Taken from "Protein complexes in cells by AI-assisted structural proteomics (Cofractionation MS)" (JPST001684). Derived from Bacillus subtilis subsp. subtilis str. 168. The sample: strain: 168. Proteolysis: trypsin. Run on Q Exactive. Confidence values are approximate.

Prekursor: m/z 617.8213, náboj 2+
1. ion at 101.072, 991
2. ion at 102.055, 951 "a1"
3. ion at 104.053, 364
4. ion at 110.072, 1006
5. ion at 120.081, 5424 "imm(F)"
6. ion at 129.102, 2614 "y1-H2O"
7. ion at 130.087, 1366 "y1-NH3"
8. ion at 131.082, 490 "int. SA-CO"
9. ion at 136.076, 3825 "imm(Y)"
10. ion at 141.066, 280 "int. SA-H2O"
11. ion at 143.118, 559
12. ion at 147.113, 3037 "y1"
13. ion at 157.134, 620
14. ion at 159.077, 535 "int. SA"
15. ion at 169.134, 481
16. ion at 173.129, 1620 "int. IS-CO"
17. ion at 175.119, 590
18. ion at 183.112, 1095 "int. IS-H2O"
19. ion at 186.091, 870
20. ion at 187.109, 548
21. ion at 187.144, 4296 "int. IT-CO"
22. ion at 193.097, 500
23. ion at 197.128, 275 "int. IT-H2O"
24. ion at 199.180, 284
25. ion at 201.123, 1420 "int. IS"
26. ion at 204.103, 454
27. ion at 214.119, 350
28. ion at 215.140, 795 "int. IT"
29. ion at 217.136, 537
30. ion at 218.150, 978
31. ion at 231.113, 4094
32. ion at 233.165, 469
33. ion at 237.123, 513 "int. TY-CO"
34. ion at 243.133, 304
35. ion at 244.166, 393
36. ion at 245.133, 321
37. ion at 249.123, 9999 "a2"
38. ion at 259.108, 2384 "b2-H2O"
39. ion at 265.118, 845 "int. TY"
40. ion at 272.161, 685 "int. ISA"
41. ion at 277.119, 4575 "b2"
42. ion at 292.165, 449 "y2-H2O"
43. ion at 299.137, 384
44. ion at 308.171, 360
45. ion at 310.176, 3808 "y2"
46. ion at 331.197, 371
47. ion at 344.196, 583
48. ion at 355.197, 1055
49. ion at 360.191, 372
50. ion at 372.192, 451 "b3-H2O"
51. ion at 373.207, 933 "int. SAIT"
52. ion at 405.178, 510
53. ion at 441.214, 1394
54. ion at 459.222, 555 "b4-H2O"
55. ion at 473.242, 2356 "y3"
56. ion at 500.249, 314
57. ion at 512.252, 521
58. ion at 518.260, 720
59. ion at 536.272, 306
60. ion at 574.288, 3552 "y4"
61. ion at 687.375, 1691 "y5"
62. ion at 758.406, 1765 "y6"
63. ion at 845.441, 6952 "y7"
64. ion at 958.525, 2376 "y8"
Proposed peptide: EFISAITYYK (0.99)
Mass error: -0.1 ppm
Matched intensity: 77%
Bond coverage: 8 of 9
From protein: Regulatory protein RapC (rapC, P94415)
Residues: 117-126
Measured neutral mass: 1233.628 Da
Order taken from the database: E1-F2